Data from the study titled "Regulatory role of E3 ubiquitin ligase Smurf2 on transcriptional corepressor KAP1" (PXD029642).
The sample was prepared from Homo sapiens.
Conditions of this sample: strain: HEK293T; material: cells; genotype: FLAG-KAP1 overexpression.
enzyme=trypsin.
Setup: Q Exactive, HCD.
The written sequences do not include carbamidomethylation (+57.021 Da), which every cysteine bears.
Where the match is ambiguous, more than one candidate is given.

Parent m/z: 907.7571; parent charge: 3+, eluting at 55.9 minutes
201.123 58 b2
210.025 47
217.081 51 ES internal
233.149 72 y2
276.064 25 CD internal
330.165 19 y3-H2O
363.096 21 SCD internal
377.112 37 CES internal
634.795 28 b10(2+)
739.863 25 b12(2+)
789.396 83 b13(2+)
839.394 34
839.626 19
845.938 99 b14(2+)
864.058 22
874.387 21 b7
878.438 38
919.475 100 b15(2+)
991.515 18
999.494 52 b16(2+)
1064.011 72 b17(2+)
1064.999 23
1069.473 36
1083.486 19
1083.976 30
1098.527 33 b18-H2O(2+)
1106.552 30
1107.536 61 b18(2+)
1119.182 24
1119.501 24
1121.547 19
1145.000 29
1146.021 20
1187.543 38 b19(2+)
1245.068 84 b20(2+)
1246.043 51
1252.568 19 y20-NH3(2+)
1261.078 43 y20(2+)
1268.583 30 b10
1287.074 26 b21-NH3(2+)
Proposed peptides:
- TVYCNVHKHEPLVLFCESCDTL (near certain)
Modifications: only the fixed ones | Chemical formula: C118H181N31O37S3 | Calculated monoisotopic mass: 2720.2397 Da | Error: +3.6 ppm | Explained intensity: 69% | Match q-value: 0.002 | Source protein: Transcription intermediary factor 1-beta (TRIM28, Q13263) | Location: 206-227 | Measured neutral mass: 2720.249 Da | Peptide ends: one end was not made by the enzyme | Order not shown by the fragments: T1-V2, Y3-H7, K8-E10, P11-L12, T21-L22